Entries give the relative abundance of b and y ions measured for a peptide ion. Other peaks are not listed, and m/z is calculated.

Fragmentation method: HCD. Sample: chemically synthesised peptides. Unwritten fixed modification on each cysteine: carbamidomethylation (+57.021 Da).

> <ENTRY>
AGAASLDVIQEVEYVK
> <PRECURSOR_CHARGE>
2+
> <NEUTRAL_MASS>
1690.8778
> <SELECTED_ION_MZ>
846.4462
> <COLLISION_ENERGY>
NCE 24
#peak_mz|Int.|assignment
129.066|3.0|b2
136.074|2.0|immonium Y
147.113|17.0|y1
200.103|29.0|b3
246.181|10.0|y2
271.140|24.0|b4
358.172|16.0|b5
409.245|17.0|y3
471.256|13.0|b6
538.287|25.0|y4
586.283|21.0|b7
637.356|11.0|y5
667.864|2.0|y11^2
685.352|24.0|b8
711.380|2.0|y12^2
746.898|6.0|y13^2
766.398|21.0|y6
782.417|3.0|y14^2
798.436|14.0|b9
810.928|1.0|y15^2
894.457|55.0|y7
926.494|6.0|b10
1007.541|85.0|y8
1055.537|7.0|b11
1106.609|35.0|y9
1154.605|7.0|b12
1221.636|100.0|y10
1283.648|8.0|b13
1334.720|41.0|y11
1421.752|50.0|y12
1446.711|5.0|b14
1492.789|5.0|y13
1545.780|5.0|b15
END

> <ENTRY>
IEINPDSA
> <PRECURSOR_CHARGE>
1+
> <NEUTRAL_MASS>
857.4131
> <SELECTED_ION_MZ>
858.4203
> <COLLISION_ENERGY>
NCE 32
#peak_mz|Int.|assignment
177.087|5.0|y2
243.134|75.0|b2
292.114|5.0|y3
356.218|15.0|b3
389.167|100.0|y4
470.261|8.0|b4
503.210|14.0|y5
567.314|2.0|b5
769.373|2.0|b7
END

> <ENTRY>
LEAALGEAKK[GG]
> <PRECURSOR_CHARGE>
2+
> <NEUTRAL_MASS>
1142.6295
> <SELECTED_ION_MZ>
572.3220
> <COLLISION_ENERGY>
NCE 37
#peak_mz|Int.|assignment
243.134|100.0|b2
261.156|29.0|y1
314.171|59.0|b3
380.222|2.0|y6^2
385.208|17.0|b4
389.251|52.0|y2
460.288|46.0|y3
589.330|21.0|y4
646.352|81.0|y5
759.436|38.0|y6
830.473|21.0|y7
883.488|3.0|b9
901.510|32.0|y8
1030.553|6.0|y9
END

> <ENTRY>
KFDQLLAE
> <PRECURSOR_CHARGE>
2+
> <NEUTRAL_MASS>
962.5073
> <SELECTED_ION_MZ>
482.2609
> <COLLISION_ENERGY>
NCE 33
#peak_mz|Int.|assignment
148.060|100.0|y1
219.098|70.0|y2
276.171|6.0|b2
391.198|4.0|b3
519.256|23.0|b4
632.340|61.0|b5
745.424|25.0|b6
816.461|8.0|b7
END

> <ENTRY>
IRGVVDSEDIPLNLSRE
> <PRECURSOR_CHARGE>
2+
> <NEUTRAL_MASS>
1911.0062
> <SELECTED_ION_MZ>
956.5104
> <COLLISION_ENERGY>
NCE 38
#peak_mz|Int.|assignment
270.192|14.3|b2
304.162|3.9|y2
327.214|2.6|b3
391.194|6.5|y3
426.282|3.9|b4
486.243|5.2|b9^2
504.278|5.2|y4
591.312|2.6|b11^2
618.321|5.2|y5
640.378|66.2|b6
727.410|1.3|b7
731.405|2.6|y6
828.457|36.4|y7
856.452|6.5|b8
882.984|6.5|b16^2
899.968|3.9|y16^2
941.541|68.8|y8
971.479|100.0|b9
1056.568|11.7|y9
1084.563|23.4|b10
1185.611|3.9|y10
1272.643|31.2|y11
1294.700|3.9|b12
1387.670|9.1|y12
1408.743|5.2|b13
1486.738|7.8|y13
1642.828|6.5|y15
END

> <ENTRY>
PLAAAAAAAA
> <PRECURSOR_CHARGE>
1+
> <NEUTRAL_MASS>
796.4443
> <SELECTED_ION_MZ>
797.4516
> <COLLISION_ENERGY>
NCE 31
#peak_mz|Int.|assignment
211.144|27.0|b2
282.181|65.0|b3
353.218|65.0|b4
424.255|88.0|b5
495.293|100.0|b6
566.330|79.0|b7
637.367|48.0|b8
708.404|13.0|b9
END

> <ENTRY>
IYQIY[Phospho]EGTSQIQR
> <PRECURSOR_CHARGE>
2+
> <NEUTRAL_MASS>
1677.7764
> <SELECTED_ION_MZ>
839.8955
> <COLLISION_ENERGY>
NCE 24
#peak_mz|Int.|assignment
175.119|13.0|y1
277.155|20.0|b2
303.178|22.0|y2
405.213|88.0|b3
416.262|14.0|y3
518.297|16.0|b4
544.320|12.0|y4
581.250|1.0|y9^2
631.352|23.0|y5
637.792|9.0|y10^2
701.822|69.0|y11^2
732.400|13.0|y6
761.327|20.0|b5
783.353|20.0|y12^2
789.421|52.0|y7
890.370|12.0|b6
918.464|51.0|y8
947.391|4.0|b7
1048.439|5.0|b8
1135.471|1.0|b9
1161.494|100.0|y9
1263.529|4.0|b10
1274.578|65.0|y10
1376.613|4.0|b11
1402.636|3.0|y11
1504.672|3.0|b12
END

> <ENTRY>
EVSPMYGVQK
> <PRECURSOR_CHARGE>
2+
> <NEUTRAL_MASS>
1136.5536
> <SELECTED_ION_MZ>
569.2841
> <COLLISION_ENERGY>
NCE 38
#peak_mz|Int.|assignment
147.113|32.0|y1
275.171|36.0|y2
374.240|14.0|y3
411.713|31.0|y7^2
431.261|71.0|y4
594.325|100.0|y5
725.365|72.0|y6
822.418|55.0|y7
909.450|27.0|y8
END

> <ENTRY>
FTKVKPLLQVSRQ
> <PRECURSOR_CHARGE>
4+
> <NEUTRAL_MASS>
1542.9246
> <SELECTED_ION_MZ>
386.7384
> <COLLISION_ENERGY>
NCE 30
#peak_mz|Int.|assignment
147.076|26.0|y1
195.608|1.0|y3^2
245.143|2.0|y4^2
249.123|10.0|b2
303.178|12.0|y2
377.218|4.0|b3
390.210|100.0|y3
407.763|25.0|b7^2
464.305|9.0|b8^2
476.287|8.0|b4
489.278|47.0|y4
528.334|2.0|b9^2
604.382|2.0|b5
617.337|5.0|y5
814.519|3.0|b7
END

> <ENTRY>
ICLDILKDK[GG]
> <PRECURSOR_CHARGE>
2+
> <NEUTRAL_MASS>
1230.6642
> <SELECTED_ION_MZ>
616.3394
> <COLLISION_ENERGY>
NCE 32
#peak_mz|Int.|assignment
261.156|12.0|y1
274.122|100.0|b2
376.183|18.0|y2
387.206|11.0|b3
502.233|31.0|b4
504.278|56.0|y3
559.797|18.0|y8^2
615.317|9.0|b5
617.362|61.0|y4
730.446|35.0|y5
845.473|93.0|y6
958.557|99.0|y7
971.523|6.0|b8
1118.587|29.0|y8
END

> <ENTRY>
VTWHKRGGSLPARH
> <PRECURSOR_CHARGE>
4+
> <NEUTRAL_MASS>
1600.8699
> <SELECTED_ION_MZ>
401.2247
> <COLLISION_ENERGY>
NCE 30
#peak_mz|Int.|assignment
156.077|18.0|y1
201.123|12.0|b2
240.638|61.0|y4^2
308.172|3.0|b8^3
312.178|11.0|y2
360.212|28.0|y10^3
383.215|35.0|y3
405.899|68.0|y11^3
461.754|9.0|b8^2
467.925|37.0|y12^3
475.768|9.0|y9^2
480.268|100.0|y4
501.608|50.0|y13^3
505.270|29.0|b9^2
539.815|84.0|y10^2
561.812|13.0|b10^2
608.344|100.0|y11^2
701.384|4.0|y12^2
737.405|5.0|y7
922.501|4.0|b8
END

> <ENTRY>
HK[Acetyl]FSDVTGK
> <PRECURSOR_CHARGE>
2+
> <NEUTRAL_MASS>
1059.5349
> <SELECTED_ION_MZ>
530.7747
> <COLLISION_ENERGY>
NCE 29
#peak_mz|Int.|assignment
147.113|27.0|y1
204.134|62.0|y2
305.182|49.0|y3
308.172|92.0|b2
329.153|1.0|b5^2
404.250|33.0|y4
429.211|5.0|b7^2
455.240|10.0|b3
462.245|8.0|y8^2
519.277|5.0|y5
542.272|5.0|b4
606.309|19.0|y6
657.299|52.0|b5
753.378|100.0|y7
756.367|37.0|b6
857.415|17.0|b7
914.437|11.0|b8
923.483|65.0|y8
END